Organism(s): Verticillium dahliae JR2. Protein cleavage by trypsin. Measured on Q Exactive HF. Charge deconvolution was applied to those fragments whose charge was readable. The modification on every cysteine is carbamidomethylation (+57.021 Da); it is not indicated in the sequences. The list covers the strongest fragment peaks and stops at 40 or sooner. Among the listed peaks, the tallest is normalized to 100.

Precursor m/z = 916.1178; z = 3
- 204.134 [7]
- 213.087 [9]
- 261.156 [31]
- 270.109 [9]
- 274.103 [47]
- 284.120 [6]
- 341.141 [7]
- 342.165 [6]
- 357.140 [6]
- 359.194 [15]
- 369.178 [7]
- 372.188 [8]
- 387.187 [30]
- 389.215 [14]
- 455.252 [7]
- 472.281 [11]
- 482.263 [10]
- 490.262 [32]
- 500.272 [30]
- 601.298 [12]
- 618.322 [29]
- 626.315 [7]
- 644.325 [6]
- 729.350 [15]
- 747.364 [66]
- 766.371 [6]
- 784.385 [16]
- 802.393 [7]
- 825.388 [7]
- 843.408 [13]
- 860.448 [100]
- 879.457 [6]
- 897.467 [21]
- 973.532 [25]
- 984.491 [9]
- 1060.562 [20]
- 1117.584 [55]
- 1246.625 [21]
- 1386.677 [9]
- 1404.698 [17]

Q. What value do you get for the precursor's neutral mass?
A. 2745.332 Da, calculated as (m/z − 1.00728) × 3.

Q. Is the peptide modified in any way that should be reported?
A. Negative.

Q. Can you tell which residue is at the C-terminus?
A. It is lysine (K).

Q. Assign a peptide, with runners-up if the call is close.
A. TGDLLGSGTISGPDAGTEGSILEQTQGGK
Conf.: firm

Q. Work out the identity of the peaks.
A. [(204.134, "y2"), (213.087, "internal PD"), (261.156, "y3"), (270.109, "internal GPD"), (274.103, "b3"), (357.140, "internal SGPD"), (359.194, "a4"), (369.178, "b4-18"), (372.188, "y4-17"), (387.187, "b4"), (389.215, "y4"), (482.263, "b5-18"), (490.262, "y5"), (500.272, "b5"), (601.298, "y6-17"), (618.322, "y6"), (626.315, "b7-18"), (644.325, "b7"), (729.350, "y7-18"), (747.364, "y7"), (784.385, "b9-18"), (802.393, "b9"), (860.448, "y8"), (897.467, "b10-18"), (973.532, "y9"), (984.491, "b11-18"), (1060.562, "y10"), (1117.584, "y11"), (1246.625, "y12"), (1386.677, "y14-18"), (1404.698, "y14")]

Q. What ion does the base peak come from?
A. The peak at m/z 860.448 is y8: the last 8 residues (LEQTQGGK), charge 1+.

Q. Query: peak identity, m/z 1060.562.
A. The identity of the m/z 1060.562 peak is y10: the last 10 residues (SILEQTQGGK), charge 1+.